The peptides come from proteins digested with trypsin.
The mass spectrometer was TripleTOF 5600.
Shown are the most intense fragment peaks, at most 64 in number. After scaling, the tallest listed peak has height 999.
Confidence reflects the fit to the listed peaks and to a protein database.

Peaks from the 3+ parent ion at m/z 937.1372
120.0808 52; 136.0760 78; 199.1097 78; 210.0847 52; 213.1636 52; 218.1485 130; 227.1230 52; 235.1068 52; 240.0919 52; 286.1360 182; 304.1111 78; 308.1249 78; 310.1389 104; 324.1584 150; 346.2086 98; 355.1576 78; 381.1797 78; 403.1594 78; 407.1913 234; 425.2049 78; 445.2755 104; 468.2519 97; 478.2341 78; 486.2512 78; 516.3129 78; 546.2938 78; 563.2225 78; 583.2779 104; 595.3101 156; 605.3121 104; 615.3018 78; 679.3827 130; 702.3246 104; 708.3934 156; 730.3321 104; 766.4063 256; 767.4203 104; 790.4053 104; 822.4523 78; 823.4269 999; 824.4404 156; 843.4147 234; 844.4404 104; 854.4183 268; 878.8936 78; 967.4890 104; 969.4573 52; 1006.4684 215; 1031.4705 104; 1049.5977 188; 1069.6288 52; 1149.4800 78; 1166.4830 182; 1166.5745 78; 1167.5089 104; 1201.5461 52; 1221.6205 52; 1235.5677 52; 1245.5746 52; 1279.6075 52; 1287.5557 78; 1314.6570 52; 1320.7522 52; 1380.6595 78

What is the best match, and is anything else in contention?
DGILSDEIYC(+57.02)PPETAVLLGSYAVQAK (secure, 99%)

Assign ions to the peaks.
218.1485 [y2]; 346.2086 [y3]; 445.2755 [y4]; 516.3129 [y5]; 679.3827 [y6]; 766.4063 [y7]; 823.4269 [y8]; 1049.5977 [y10]; 1320.7522 [y13]; 822.4523 [y16(2+)]; 286.1360 [b3]; 486.2512 [b5]; 730.3321 [b7]; 843.4147 [b8]; 1006.4684 [b9]; 1166.4830 [b10]; 468.2519 [b5-18]; 583.2779 [b6-18]; 702.3246 [a7]; 235.1068 [YA internal]; 308.1249 [GSY internal]; 425.2049 [PPET internal]; 595.3101 [PPETAV internal]; 136.0760 [imm(Y)]

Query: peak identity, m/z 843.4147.
The peak at m/z 843.4147 belongs to b8, i.e. the first 8 residues (DGILSDEI), charge 1+.